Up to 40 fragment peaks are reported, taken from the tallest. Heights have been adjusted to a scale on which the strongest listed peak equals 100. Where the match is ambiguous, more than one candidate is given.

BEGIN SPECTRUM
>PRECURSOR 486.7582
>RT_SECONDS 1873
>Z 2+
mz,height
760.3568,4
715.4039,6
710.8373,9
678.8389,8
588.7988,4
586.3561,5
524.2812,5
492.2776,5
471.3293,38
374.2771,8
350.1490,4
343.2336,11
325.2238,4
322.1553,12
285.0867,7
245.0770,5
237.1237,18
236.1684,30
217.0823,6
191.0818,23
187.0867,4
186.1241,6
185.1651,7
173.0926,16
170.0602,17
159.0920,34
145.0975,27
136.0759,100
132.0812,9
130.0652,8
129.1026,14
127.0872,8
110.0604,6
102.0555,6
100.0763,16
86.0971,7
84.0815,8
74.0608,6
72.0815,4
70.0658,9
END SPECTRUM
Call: VLNVDGEAR
Probability correct: 60%
Next best: none
Measured neutral mass: 971.502 Da
Fragment annotation: 72.0815 [immonium V]; 86.0971 [immonium L/I]; 102.0555 [immonium E]; 185.1651 [a2]; 524.2812 [b5-NH3]; 760.3568 [y7]

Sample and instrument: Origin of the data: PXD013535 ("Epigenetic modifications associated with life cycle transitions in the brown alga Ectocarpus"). This one is from Ectocarpus siliculosus. The sample: strain: Ec32; material: histones from isolated nuclei; extract: acid-extracted histones, SDS-PAGE gel band, protease digest. Protease: trypsin. Fragmentation by HCD; spectra measured on Q Exactive HF-X.